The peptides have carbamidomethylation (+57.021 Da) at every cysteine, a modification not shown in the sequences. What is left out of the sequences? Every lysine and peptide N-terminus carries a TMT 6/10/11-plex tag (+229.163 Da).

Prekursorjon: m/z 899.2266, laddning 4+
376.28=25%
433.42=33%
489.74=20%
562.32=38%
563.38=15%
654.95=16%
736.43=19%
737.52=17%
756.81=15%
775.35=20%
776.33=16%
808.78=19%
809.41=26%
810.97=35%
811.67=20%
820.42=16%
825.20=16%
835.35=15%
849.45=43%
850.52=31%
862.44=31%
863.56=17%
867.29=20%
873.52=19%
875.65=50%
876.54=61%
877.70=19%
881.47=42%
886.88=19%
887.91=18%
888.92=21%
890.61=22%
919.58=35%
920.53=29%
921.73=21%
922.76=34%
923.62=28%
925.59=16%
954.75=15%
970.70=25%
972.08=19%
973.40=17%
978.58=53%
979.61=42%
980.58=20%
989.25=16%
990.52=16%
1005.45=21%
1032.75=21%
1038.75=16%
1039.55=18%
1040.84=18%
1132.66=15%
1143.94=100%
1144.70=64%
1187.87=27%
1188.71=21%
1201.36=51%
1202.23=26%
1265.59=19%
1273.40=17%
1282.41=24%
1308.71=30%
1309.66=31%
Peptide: VFEMIESQDPTMIGVAVDTVGILGSNVEGK (prob. 99%)
Modifications: only the fixed ones
Elemental formula: C152[13C]8H263N35[15N]2O51S2
Intensity explained: 34%
Residues the ladder does not order: V1-M4, P10-I13, G14-I22, N26-V27
Assigned peaks: 376.28 = y1, 433.42 = y2, 562.32 = y3, 775.35 = y5, 862.44 = y6, 919.58 = y7, 1032.75 = y8, 922.76 = y17++, 1143.94 = y21++, 1201.36 = y22++, 1265.59 = y23++, 736.43 = b4, 849.45 = b5, 978.58 = b6, 1308.71 = b9 or y24++, 563.38 = y3 13C, 863.56 = y6 13C

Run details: The analysed material came from Homo sapiens. Peptides were generated by digestion with trypsin. These are CID spectra acquired on Orbitrap Fusion Lumos. MS2 resolution: low (0.5 m/z tolerance).